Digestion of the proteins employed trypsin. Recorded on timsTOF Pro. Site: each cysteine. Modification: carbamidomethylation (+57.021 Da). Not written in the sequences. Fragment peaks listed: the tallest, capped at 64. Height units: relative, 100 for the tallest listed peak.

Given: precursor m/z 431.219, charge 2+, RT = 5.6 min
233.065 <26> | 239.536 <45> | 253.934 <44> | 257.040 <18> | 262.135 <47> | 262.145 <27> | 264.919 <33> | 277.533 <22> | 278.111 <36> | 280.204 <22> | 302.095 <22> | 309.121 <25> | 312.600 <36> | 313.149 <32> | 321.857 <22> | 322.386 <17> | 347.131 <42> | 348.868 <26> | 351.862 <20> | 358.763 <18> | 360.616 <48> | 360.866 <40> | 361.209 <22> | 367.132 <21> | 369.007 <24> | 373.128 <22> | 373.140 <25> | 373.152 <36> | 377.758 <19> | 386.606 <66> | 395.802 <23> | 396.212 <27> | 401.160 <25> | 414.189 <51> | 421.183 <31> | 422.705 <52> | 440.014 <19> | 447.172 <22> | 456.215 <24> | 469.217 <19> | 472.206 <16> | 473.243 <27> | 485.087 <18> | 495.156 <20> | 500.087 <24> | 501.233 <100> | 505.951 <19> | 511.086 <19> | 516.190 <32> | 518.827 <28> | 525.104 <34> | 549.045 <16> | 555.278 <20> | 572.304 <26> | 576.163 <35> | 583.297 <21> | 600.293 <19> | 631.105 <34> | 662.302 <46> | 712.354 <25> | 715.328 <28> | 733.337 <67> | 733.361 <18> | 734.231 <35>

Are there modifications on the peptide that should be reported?
Negative.

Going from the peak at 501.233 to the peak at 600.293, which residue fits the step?
Delta = 99.060; match: valine (V) (residue mass 99.068).

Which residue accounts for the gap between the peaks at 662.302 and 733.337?
The spacing of 71.035 matches alanine (A), whose residue mass is 71.037.

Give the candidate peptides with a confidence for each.
KADDAVDK, 98%

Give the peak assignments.
b5: 501.23
y7: 733.34
parent-NH3(2+): 422.71
y6: 662.30
b7: 715.33
a6: 572.30
y3: 361.21
b6: 600.29

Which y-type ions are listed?
y3, y6 and y7.

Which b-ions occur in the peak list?
b5, b6 and b7.

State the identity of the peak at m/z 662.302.
m/z 662.302 represents y6, namely the last 6 residues (DDAVDK), charge 1+.

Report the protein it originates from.
Nucleoside permease (CCNA_01700, A0A0H3C775), residues 186 to 193.